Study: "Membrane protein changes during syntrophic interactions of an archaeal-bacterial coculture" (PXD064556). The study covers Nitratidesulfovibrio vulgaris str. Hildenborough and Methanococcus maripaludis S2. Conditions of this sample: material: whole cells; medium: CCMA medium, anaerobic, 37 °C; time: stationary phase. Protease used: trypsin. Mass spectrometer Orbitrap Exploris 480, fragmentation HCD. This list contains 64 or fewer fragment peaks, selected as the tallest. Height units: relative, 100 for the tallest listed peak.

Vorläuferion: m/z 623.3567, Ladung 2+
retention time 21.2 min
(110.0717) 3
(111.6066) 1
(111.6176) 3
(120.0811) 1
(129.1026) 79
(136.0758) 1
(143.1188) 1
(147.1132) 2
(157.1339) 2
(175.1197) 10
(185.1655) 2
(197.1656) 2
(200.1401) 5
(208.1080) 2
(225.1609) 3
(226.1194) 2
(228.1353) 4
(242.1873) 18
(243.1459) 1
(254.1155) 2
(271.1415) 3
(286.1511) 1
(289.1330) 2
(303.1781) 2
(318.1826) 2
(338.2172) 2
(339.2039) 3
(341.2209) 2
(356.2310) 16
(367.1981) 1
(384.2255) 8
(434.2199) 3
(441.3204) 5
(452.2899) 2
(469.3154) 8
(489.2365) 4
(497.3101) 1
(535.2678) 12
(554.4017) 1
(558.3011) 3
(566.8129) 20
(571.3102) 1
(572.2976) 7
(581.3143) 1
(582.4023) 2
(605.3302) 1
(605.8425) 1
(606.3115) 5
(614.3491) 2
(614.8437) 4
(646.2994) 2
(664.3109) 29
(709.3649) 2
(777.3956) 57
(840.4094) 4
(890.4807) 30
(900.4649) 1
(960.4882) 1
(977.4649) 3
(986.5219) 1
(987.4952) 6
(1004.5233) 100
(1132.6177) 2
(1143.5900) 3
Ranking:
  LKNIIETMQR (99%)
Molecular formula: C53H96N16O16S; Intensity explained: 69%; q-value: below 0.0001; Source protein: Methyl-accepting chemotaxis protein (DVU_1857, Q72AY3); Protein's organism: Nitratidesulfovibrio vulgaris; Order taken from the database: none
Marked peaks: 175.1197: y1 | 200.1401: int NI-CO | 225.1609: b2-NH3 | 228.1353: int NI | 242.1873: b2 | 243.1459: int KN | 286.1511: y2-NH3 | 303.1781: y2 | 338.2172: b3-H2O | 339.2039: b3-NH3 | 341.2209: int NII | 356.2310: b3 | 434.2199: y3 | 441.3204: a4 | 452.2899: b4-NH3 | 469.3154: b4 | 535.2678: y4 | 554.4017: a5 | 558.3011: y9-NH3 2+ | 566.8129: y9 2+ | 582.4023: b5 | 614.3491: parent-H2O 2+ | 614.8437: parent-NH3 2+ | 646.2994: y5-H2O | 664.3109: y5 | 777.3956: y6 | 890.4807: y7 | 986.5219: y8-H2O | 987.4952: y8-NH3 | 1004.5233: y8 | 1132.6177: y9